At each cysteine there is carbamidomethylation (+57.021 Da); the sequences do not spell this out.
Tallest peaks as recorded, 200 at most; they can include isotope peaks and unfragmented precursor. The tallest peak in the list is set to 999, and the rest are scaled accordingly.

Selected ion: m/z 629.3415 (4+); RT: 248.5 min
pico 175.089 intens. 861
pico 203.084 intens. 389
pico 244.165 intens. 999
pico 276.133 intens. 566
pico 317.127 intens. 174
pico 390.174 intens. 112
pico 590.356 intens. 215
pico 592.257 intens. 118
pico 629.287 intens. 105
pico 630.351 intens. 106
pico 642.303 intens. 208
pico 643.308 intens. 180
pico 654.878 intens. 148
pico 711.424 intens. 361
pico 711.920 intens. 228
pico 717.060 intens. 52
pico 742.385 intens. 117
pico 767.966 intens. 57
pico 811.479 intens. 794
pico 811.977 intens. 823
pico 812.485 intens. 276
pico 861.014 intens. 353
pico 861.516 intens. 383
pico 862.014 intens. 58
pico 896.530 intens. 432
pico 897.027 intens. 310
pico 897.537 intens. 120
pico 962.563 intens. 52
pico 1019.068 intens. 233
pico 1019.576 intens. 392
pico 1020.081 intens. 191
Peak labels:
a2: 175.09
b2: 203.08
y2: 244.17
internal FQ: 276.13
internal NMA: 317.13
internal FQN: 390.17
y10^2: 590.36
b5: 592.26
y11^2: 654.88
y12^2: 711.42
y12^2 isotope: 711.92
y13^2: 767.97
y14^2: 811.48
y14^2 isotope: 811.98
y14^2 2nd isotope: 812.49
y15^2: 861.01
y15^2 isotope: 861.52
y15^2 2nd isotope: 862.01
y16^2: 896.53
y16^2 isotope: 897.03
y18^2: 1019.07
y18^2 isotope: 1019.58
y18^2 2nd isotope: 1020.08
Best candidate: AMFQNMAVSLIEHELIKTTLPK
Confidence in the match: confident, 99%
Mods: none
Calculated monoisotopic mass: 2513.3386 Da
Bond coverage: 11 of 21
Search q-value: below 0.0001
Protein's organism: Pseudomonas putida

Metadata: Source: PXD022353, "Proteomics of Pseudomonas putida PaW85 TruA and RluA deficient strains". Sampled organism(s): Pseudomonas putida KT2440. Experimental condition: strain: PaW85 (KT2440 isogenic); material: whole cells; genotype: rluA deletion; medium: M9 glucose + casamino acids; time: mid-log phase. Digested with trypsin. Instrument: LTQ Orbitrap XL.